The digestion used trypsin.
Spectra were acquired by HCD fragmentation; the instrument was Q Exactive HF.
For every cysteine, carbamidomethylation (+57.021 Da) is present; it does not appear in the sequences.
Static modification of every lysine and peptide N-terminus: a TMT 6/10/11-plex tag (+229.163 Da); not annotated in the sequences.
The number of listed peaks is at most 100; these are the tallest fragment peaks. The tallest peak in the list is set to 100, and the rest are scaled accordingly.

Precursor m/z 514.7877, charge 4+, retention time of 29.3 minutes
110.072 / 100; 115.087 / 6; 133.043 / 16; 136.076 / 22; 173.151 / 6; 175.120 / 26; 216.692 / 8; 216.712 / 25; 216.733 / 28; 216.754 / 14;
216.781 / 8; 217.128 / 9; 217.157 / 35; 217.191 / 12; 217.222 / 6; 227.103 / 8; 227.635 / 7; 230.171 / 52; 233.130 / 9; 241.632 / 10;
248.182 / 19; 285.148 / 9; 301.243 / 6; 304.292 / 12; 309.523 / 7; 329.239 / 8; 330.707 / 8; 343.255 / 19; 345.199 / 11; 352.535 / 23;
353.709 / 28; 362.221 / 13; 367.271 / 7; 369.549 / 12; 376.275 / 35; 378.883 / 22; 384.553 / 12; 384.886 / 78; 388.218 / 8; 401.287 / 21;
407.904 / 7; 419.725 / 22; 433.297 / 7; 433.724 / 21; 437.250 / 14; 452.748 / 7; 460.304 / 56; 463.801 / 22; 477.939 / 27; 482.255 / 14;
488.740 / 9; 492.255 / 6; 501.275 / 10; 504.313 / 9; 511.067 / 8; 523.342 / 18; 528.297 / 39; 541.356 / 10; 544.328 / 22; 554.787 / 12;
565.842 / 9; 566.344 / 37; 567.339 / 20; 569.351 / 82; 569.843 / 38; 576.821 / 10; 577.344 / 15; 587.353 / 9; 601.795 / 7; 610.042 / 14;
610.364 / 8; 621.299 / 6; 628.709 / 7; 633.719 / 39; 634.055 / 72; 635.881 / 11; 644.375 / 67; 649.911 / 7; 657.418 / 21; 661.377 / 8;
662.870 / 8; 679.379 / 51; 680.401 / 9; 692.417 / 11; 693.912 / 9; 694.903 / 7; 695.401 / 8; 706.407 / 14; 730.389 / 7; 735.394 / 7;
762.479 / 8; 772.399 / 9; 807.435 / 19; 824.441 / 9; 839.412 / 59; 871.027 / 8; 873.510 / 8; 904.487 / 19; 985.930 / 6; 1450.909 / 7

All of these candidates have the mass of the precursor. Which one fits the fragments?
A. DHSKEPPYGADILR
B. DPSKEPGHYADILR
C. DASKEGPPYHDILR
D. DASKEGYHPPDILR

DHSKEPPYGADILR, labeled A. The number of matched b and y ions is 18 for A, 5 for B, 3 for C and 3 for D.

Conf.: high
Labelled peaks: immonium H (110.072), immonium Y (136.076), y1 (175.120), whole tag (230.171), b2^2+ (241.632), b3^2+ (285.148), b4^3+ (309.523), b1 (345.199), b5^3+ (352.535), b6^3+ (384.886), y3 (401.287), y8^2+ (452.748), b2 (482.255), y9^2+ (501.275), b5^2+ (528.297), b6^2+ (576.821), y5 (587.353), y6 (644.375), b9^2+ (735.394), y7 (807.435), y8 (904.487)
Probable second peptide in the scan: LPEHCIEYVR, charge 3, m/z 515.61; its peaks: y3 (437.250), b3 (569.351), y5 (679.379), b4 (706.407), y6 (839.412)